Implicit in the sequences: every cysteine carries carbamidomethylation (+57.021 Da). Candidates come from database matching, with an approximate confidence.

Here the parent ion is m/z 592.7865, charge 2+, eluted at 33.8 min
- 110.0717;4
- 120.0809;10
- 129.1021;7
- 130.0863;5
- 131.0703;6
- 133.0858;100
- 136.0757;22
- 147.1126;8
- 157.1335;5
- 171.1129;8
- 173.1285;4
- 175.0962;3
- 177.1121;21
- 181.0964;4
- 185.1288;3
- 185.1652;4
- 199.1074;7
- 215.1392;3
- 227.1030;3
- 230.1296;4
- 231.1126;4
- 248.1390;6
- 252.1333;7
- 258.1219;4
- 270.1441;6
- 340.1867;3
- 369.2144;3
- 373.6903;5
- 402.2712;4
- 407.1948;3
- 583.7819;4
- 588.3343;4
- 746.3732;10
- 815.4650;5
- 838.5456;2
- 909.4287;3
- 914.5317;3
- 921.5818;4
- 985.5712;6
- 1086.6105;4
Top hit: QFYPEIMEK
Confidence: 99%
Close rivals: none
Modified residues: none; Elemental formula: C55H81N11O16S; Calculated monoisotopic mass: 1183.5583 Da; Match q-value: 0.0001; Measured neutral mass: 1183.558 Da
What each peak is:
120.0809	immonium F
129.1021	y1-H2O
130.0863	y1-NH3
136.0757	immonium Y
147.1126	y1
248.1390	a2
258.1219	b2-H2O
340.1867	int(PEI)
373.6903	y6^2+
407.1948	y3
583.7819	precursor-H2O^2+
746.3732	y6

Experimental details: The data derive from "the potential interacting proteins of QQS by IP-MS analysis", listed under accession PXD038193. The sample originates from Arabidopsis thaliana. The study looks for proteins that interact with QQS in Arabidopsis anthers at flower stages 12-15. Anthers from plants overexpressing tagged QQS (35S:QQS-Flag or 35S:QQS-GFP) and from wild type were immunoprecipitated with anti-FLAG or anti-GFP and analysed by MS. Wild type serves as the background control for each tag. Digestion was done with trypsin. Run on LTQ, fragmented with HCD.